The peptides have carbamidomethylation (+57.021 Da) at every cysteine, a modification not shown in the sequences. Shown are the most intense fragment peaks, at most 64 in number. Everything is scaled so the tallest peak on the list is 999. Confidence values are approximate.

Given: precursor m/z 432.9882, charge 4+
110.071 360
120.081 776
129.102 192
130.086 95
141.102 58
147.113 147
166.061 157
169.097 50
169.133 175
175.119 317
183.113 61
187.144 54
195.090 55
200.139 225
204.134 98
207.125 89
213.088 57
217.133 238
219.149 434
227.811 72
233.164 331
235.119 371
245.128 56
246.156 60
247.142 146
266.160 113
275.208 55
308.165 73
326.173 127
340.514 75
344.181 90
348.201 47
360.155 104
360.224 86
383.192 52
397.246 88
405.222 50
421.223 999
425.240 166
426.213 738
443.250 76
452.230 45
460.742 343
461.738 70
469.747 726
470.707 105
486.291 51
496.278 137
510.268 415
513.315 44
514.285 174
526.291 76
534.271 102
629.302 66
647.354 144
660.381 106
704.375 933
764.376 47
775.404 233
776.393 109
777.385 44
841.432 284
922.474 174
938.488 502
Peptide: ETIVAPVPFDFTHKK, 99%
Modified residues: none; Formula: C82H125N19O22; Error: -0.6 ppm; From protein: Elongation factor G, mitochondrial (Gfm1, Q8K0D5); Residues: 527-541; Stretches of unproven order: E1-I3, P6-V7, T12-H13
Matched peaks: {"y1": 147.113, "y2": 275.208, "y4": 513.315, "y5": 660.381, "y6": 775.404, "y7": 922.474, "y7^2": 461.738, "y7^3": 308.165, "y8^2": 510.268, "y8^3": 340.514, "b3": 344.181, "b4": 443.250, "b5": 514.285, "y1-H2O": 129.102, "y1-NH3": 130.086, "b2-H2O": 213.088, "b3-H2O": 326.173, "b4-H2O": 425.240, "b5-H2O": 496.278, "a5": 486.291, "internal PFD": 360.155, "imm(H)": 110.071, "imm(F)": 120.081}
Likely also present: VFIPHGLIMDR (3+), giving y1 175.119, b2 247.142, y4 534.271, y5 647.354, y6 704.375, y7 841.432, y8 938.488

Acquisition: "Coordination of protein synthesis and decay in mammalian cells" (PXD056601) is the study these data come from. Material from Mus musculus was analysed. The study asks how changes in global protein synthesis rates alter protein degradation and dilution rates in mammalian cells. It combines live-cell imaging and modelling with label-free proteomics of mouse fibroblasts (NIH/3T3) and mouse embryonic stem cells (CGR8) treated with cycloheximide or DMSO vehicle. Protein cleavage by trypsin. Spectra were acquired by HCD fragmentation; the instrument was Orbitrap Exploris 480.